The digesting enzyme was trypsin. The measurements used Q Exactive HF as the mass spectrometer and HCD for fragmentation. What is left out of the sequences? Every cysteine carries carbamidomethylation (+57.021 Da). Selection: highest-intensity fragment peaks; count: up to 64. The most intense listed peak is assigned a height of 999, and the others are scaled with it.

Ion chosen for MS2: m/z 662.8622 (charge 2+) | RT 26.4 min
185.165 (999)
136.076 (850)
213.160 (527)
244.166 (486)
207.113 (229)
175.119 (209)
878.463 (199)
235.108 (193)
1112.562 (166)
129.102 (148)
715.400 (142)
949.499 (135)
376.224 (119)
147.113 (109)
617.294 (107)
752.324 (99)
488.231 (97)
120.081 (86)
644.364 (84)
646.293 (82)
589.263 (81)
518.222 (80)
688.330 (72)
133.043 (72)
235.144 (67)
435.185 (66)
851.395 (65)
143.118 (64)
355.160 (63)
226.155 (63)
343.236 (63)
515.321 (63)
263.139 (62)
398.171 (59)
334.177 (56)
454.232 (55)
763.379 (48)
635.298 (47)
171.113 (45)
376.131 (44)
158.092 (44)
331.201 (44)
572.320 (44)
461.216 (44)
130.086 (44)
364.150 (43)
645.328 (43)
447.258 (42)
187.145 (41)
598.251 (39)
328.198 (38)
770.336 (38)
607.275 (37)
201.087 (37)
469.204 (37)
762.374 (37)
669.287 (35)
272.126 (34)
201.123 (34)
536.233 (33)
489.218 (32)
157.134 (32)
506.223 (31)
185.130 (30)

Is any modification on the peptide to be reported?
None to report.

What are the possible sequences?
1. IVYAYAEATVPK 0.99

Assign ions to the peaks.
y1 at 147.113, y2 at 244.166, y3 at 343.236, y5 at 515.321, y6 at 644.364, y7 at 715.400, y8 at 878.463, y9 at 949.499, y10 at 1112.562, b2 at 213.160, b3 at 376.224, b4 at 447.258, y1-H2O at 129.102, y1-NH3 at 130.086, y2-H2O at 226.155, a2 at 185.165, internal AE at 201.087, internal TV at 201.123, internal YA-CO at 207.113, internal YA at 235.108, internal VY-CO at 235.144, internal VY at 263.139, internal AEA at 272.126, internal VYA at 334.177, internal YAE at 364.150, internal YAY at 398.171, internal AYAE at 435.185, imm. Y at 136.076

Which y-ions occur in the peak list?
y1, y2, y3, y5, y6, y7, y8, y9 and y10.

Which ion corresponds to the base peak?
That peak, m/z 185.165, is a2: the first 2 residues (IV), charge 1+, minus CO.

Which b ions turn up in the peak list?
b2, b3 and b4.

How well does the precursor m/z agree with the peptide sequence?
Taking 662.8610 as the calculated m/z, the error equals +1.8 ppm.